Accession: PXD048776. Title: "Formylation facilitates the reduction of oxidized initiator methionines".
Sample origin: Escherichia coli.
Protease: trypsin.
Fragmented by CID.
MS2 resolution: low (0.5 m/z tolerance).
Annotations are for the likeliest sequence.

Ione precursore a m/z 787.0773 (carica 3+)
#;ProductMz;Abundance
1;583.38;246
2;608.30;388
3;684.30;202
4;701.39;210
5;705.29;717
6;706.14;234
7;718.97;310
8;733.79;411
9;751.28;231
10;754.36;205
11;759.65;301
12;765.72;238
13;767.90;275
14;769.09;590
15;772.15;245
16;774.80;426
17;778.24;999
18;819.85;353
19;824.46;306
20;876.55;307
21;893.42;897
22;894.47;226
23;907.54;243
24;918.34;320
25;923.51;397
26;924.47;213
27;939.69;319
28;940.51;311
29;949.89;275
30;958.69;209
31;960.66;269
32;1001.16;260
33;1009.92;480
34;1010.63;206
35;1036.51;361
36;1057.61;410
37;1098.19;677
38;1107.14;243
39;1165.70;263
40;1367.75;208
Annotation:
y5+	608.30
y8+ +DGL	893.42
y13++	718.97
y18++	960.66
y19++ +V	1009.92
b9+	824.46
b10+ +V	923.51
b11+ +L	1036.51
b12+ +E	1165.70
b12++	583.38
b14+ +SD	1367.75
b14++	684.30
b15++ +V	733.79
b17++ +DG	819.85
b18++ +L	876.55
b19++ +M(ox)	949.89
b21++ +QS	1057.61
b22++ +V	1107.14
y19-H2O++	1001.16
b22-H2O++	1098.19
y8+ M+1	894.47
b10+ M+1	924.47
Best hit: VAAVVNNGVVLESDVDGLM(ox)QSVK
Assignment confidence: 0.99
Other possibilities: none
Modified residues: oxidation on M19
Calculated monoisotopic mass: 2358.2101 Da
Error: -0.0 ppm
Backbone bonds with an ion: 13 of 22
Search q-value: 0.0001
Source protein: Chaperone SurA (surA, P0ABZ8)
Position in protein: 28-50
Stretches of unproven order: V1-V4, N6-V9, S13-D14, D16-G17, Q20-S21